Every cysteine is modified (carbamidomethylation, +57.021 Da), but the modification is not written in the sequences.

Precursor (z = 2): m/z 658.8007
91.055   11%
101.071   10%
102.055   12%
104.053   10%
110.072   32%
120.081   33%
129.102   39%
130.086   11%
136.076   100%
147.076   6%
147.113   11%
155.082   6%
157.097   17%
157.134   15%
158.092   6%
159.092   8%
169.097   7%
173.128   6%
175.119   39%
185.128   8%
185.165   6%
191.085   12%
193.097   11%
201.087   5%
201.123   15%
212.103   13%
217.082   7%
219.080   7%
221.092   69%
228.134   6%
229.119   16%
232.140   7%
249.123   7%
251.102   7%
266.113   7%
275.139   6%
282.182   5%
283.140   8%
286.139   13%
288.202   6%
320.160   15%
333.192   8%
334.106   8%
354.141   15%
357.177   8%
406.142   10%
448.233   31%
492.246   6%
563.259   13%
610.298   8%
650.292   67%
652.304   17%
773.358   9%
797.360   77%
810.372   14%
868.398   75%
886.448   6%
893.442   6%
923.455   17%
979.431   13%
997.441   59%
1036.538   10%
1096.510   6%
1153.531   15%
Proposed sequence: YGVEAFSDCLR
Conf.: confident
Modified residues: only the fixed ones; Formula: C57H85N15O19S; Precursor error: +0.1 ppm; Explained intensity: 67%; Bonds covered: 10 of 10; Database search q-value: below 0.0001; From protein: 'D-beta-hydroxybutyrate dehydrogenase, mitochondrial ' (BDH1, E6ZIX0); Position in protein: 232-242; Measured neutral mass: 1315.587 Da; Order taken from the database: none
Ion assignments:
102.055 immonium E
120.081 immonium F
129.102 GV-CO internal
136.076 immonium Y
157.097 GV internal
158.092 y1-NH3
175.119 y1
193.097 a2
201.087 EA internal
201.123 VE-CO internal
221.092 b2
229.119 VE internal
286.139 GVE internal
288.202 y2
320.160 b3
357.177 GVEA internal
448.233 y3
563.259 y4
650.292 y5
797.360 y6
868.398 y7
979.431 y8-H2O
997.441 y8
1096.510 y9
1153.531 y10

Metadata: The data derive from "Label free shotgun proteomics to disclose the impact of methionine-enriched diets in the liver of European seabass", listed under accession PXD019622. Sample source (organism): Dicentrarchus labrax. Recorded for this sample: material: liver; time: 85 days of feeding. Digestion of the proteins employed trypsin. Spectrometer: Q Exactive.